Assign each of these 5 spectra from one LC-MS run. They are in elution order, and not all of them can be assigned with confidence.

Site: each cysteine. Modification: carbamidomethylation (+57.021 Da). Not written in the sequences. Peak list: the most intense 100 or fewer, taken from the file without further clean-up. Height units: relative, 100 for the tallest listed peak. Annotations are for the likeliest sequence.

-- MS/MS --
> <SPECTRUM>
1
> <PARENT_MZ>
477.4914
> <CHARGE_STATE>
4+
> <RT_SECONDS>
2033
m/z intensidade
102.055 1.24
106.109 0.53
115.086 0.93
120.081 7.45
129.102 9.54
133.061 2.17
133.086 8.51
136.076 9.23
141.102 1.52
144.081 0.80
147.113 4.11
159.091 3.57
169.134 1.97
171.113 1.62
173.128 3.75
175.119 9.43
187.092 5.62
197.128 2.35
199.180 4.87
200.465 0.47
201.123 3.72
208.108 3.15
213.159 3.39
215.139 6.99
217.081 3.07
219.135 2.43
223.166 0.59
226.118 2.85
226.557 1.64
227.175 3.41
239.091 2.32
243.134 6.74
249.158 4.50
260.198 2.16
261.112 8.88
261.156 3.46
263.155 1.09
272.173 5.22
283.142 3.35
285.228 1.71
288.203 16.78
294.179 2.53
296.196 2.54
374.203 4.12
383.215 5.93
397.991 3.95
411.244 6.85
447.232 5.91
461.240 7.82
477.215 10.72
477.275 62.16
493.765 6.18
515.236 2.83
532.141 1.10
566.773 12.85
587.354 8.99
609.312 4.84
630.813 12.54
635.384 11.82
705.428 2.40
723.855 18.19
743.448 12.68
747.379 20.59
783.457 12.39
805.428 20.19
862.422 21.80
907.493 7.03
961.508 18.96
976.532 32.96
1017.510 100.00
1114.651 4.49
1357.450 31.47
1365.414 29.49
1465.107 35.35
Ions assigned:
1017.510: y8
805.428: y6
723.855: y11(2+)
566.773: y9(2+)
630.813: y10(2+)
175.119: y1
136.076: imm. Y
461.240: b4
120.081: imm. F
159.091: imm. W
102.055: imm. E
Proposed sequence: SPYLWKDPDTFRPER
Conf.: 90%

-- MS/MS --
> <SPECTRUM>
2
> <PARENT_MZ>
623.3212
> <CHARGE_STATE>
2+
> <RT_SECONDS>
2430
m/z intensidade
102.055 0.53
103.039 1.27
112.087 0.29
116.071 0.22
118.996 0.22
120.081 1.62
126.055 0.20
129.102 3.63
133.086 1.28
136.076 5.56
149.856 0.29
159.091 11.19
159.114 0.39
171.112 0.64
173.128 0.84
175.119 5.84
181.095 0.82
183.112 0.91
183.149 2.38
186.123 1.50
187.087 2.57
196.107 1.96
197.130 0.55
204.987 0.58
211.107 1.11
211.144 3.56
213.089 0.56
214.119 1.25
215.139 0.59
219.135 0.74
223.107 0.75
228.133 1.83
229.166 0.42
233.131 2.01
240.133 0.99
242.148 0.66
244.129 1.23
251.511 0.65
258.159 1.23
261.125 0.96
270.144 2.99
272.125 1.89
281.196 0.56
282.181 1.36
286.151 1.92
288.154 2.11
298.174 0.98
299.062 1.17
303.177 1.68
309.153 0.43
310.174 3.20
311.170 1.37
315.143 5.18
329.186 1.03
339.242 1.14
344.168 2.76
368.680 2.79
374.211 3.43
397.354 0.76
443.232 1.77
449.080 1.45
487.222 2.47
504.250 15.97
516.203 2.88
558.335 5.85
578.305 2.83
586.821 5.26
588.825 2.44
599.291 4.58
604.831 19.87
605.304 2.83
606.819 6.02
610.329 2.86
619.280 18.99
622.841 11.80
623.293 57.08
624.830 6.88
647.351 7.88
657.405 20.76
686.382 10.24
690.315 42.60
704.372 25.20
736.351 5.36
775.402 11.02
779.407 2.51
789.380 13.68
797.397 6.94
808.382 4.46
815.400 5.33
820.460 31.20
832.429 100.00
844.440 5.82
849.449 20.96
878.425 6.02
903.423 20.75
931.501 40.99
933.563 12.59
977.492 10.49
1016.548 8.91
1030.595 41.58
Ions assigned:
832.429: y8
931.501: y9
704.372: y6
159.091: imm. W
775.402: y7
647.351: y5
175.119: y1
815.400: y8-NH3
315.143: b3
599.291: b7
228.133: internal VGA
120.081: imm. F
102.055: imm. E
112.087: imm. R-NH3
Proposed sequence: GAWVGAGPEFVR
Conf.: 99%
Probable second peptide in the scan: M[+15.9949]IKPLSYLNVADNSGAR/3 at m/z 622.32, with b2 261.125, y3 303.177, y5 504.250, y6 619.280, y7 690.315, y8 789.380, b7 849.449, y9 903.423

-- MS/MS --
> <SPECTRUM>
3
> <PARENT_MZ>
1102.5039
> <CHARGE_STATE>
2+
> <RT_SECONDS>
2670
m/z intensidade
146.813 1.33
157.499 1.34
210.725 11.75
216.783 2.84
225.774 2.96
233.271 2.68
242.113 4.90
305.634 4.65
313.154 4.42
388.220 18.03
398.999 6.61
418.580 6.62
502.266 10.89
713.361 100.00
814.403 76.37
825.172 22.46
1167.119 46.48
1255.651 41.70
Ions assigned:
713.361: y7
814.403: y8
388.220: y4
502.266: y5
242.113: b3-H2O
313.154: b4-H2O
Proposed sequence: GTTAYCFETM[+15.9949]LVTPNNPGSK
Conf.: 60%

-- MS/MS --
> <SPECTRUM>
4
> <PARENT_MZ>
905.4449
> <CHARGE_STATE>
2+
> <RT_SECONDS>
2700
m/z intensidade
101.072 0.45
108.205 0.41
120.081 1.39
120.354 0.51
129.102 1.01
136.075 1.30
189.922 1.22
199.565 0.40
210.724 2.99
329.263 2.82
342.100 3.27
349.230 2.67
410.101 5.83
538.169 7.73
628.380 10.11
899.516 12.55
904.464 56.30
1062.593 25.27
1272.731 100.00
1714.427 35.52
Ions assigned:
1272.731: y12
1062.593: y10
899.516: y9
628.380: y6
538.169: b4
410.101: b3
136.075: imm. Y
101.072: imm. Q
Proposed sequence: M[+15.9949]DM[+15.9949]QPIYAVTPATLAR
Conf.: 90%

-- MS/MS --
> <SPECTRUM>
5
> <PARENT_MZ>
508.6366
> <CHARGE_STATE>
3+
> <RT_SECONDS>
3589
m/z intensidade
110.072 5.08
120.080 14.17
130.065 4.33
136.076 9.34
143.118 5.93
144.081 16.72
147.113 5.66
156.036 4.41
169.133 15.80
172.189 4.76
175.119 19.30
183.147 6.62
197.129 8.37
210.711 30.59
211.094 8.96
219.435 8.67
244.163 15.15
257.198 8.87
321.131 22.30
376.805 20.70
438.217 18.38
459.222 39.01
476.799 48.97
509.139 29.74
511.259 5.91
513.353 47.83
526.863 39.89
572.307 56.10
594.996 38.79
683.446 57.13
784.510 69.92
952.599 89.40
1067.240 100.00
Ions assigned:
952.599: y9
784.510: y7
683.446: y6
572.307: b5
476.799: y9(2+)
513.353: y4
459.222: internal PVFD
169.133: internal PV-CO
244.163: y2
120.080: imm. F
197.129: internal PV
183.147: a2
147.113: y1
Proposed sequence: LPVFDPATGLLRPK
Conf.: 90%

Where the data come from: The material is from Chlamydomonas reinhardtii. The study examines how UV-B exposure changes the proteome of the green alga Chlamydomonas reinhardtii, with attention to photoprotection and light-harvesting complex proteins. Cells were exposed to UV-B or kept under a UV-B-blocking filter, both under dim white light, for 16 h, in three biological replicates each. The enzyme used for digestion was trypsin. Note that the instrument was Q Exactive HF.